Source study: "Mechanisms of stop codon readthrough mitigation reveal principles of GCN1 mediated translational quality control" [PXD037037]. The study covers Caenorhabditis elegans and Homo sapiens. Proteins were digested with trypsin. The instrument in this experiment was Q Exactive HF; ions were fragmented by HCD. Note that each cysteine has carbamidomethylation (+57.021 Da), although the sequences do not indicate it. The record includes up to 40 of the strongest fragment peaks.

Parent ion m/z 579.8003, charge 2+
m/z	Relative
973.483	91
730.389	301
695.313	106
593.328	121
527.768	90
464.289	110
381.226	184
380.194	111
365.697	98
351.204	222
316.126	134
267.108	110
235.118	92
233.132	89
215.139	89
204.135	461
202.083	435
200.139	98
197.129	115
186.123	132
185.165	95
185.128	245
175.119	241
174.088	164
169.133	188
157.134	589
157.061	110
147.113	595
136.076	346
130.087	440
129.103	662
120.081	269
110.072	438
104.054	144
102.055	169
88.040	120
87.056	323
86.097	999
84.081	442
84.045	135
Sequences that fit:
1. NSNIHELFGK (99%)
Molecular formula: C51H79N15O16
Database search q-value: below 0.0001
Source protein: Prion-like-(Q/N-rich)-domain-bearing protein (pqn-70, Q7JLH5)
Residues: 158-167
Protein's organism: Caenorhabditis elegans
Fragment matches:
84.045 → E-H2O immonium
84.081 → K-NH3 immonium
86.097 → L/I immonium
87.056 → a1
102.055 → E immonium
110.072 → H immonium
120.081 → F immonium
129.103 → y1-H2O
130.087 → y1-NH3
147.113 → y1
174.088 → a2
186.123 → y2-H2O
202.083 → b2
204.135 → y2
267.108 → int. HE
316.126 → b3
351.204 → y3
365.697 → y6^2
380.194 → int. IHE
464.289 → y4
593.328 → y5
695.313 → b6
730.389 → y6